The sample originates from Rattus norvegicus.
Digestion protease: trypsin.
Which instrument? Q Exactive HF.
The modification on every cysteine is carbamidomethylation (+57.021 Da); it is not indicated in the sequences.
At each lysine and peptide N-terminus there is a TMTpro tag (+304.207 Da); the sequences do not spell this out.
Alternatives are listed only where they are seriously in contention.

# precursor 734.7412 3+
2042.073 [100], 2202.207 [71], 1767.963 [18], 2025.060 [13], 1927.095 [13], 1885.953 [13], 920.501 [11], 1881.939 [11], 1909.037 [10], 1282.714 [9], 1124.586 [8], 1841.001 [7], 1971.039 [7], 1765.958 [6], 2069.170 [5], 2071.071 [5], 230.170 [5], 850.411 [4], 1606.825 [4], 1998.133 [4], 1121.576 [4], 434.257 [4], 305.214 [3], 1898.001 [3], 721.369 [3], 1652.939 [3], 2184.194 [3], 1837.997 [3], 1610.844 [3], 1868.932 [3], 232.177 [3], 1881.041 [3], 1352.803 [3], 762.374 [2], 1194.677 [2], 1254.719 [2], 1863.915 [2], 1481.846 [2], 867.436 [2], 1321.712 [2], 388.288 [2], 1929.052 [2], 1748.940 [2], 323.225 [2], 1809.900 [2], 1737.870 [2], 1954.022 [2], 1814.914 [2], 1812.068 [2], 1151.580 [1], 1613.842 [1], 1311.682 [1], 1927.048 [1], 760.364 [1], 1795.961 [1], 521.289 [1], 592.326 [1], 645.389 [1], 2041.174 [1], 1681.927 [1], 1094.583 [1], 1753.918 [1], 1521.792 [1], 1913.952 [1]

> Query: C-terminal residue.
D = aspartate.

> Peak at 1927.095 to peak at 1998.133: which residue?
They sit 71.038 apart, and that matches alanine (A) (residue mass 71.037).

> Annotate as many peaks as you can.
305.214 cleaved tag
434.257 b1
521.289 b2
592.326 b3
721.369 b4
850.411 b5
920.501 y6
1254.719 a6
1282.714 b6
1352.803 y7
1481.846 y8
1681.927 y10
1812.068 b8
1927.095 b9
1998.133 b10
2041.174 a11
2069.170 b11
2202.207 prec

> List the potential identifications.
ESAEEKPKDAAD - 0.99

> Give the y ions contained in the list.
y6, y7, y8 and y10.